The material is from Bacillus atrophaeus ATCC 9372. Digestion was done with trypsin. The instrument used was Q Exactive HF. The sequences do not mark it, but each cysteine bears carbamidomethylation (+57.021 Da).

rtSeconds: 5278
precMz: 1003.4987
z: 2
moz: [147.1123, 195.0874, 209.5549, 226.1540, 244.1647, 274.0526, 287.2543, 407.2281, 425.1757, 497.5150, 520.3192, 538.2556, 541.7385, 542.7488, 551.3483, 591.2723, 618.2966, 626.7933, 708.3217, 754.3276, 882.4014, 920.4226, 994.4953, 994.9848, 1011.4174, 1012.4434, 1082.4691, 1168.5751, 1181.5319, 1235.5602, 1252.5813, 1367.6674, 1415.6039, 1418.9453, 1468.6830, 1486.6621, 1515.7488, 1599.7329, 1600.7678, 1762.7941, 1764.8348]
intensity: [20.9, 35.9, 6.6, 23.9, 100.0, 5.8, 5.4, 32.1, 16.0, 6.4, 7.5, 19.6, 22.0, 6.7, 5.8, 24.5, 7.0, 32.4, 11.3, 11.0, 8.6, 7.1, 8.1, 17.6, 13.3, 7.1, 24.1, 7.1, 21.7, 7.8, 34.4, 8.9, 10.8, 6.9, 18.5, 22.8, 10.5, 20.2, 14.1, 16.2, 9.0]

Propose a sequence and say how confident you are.
HGTEITDQEAVAYALYPK
How sure: 99%

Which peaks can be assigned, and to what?
m/z 147.1123: y1+
m/z 244.1647: y2+
m/z 407.2281: y3+
m/z 520.3192: y4+
m/z 1367.6674: y12+
m/z 195.0874: b2+
m/z 425.1757: b4+
m/z 538.2556: b5+
m/z 754.3276: b7+
m/z 882.4014: b8+
m/z 1011.4174: b9+
m/z 1082.4691: b10+
m/z 541.7385: b10++
m/z 1181.5319: b11+
m/z 591.2723: b11++
m/z 1252.5813: b12+
m/z 626.7933: b12++
m/z 708.3217: b13++
m/z 1486.6621: b14+
m/z 1599.7329: b15+
m/z 1762.7941: b16+
m/z 226.1540: y2-H2O+
m/z 1235.5602: b12-NH3+
m/z 1468.6830: b14-H2O+
m/z 994.4953: p-H2O++
m/z 994.9848: p-NH3++

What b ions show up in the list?
b2, b4, b5, b7, b8, b9, b10, b11, b12, b13, b14, b15 and b16.